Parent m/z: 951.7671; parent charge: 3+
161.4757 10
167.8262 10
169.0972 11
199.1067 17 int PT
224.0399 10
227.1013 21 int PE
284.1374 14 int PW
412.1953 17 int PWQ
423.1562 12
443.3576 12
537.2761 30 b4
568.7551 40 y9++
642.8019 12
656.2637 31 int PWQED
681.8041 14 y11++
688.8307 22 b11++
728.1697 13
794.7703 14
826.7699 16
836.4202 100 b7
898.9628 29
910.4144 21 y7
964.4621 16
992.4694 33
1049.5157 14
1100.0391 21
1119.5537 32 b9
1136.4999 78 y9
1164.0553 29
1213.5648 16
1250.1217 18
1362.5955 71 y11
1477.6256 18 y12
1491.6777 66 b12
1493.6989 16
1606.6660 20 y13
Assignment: (cam)-RPPEPTTPWQEDPEPEDENLYEK
Probability: 30%
Precursor neutral mass: 2852.279 Da

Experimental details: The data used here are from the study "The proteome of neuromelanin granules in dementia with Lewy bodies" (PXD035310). organism=Homo sapiens. Proteolysis: trypsin. Acquisition details: instrument Orbitrap Fusion Lumos, fragmentation HCD.